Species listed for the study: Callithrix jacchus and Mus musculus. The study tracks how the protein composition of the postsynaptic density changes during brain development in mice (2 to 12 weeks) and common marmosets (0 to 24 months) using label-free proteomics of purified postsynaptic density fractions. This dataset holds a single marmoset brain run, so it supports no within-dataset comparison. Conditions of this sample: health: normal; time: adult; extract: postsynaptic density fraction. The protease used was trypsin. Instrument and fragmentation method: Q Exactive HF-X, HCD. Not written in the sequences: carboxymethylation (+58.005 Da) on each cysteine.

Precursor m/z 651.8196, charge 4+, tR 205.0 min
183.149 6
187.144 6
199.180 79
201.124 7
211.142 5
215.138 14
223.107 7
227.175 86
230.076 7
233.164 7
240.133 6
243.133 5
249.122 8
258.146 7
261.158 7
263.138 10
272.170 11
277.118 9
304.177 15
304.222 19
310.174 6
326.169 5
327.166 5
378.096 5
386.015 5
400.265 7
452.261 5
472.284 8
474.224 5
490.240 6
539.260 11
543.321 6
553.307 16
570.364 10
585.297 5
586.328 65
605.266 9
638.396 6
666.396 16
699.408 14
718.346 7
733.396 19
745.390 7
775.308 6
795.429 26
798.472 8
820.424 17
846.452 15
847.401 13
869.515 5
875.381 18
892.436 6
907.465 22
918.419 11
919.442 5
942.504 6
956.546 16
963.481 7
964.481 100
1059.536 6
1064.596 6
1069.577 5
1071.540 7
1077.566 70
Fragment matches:
- y2+, 272.17
- y3+, 400.27
- b5+, 553.31
- y5+, 570.36
- a6+, 638.40
- b6+, 666.40
- y6+, 699.41
- b7+, 795.43
- y7+, 798.47
- y8+, 869.52
- b8+, 942.50
- y9+, 956.55
- b9+, 1071.54
Proposed peptide: ERPGLIEFEECDTASAVEGIKPR, probability 99%
Molecular formula: C111H178N30O40S; Monoisotopic mass: 2603.2537 Da; Share of listed intensity explained: 16%; Cleavages seen: 12 of 22; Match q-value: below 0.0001; Protein's organism: Callithrix jacchus
Probably mixed in: ILIGSSFPLSGGR [z=2] - b2+ 227.18, y6+ 586.33, y7+ 733.40, y8+ 820.42, y10+ 964.48, y11+ 1077.57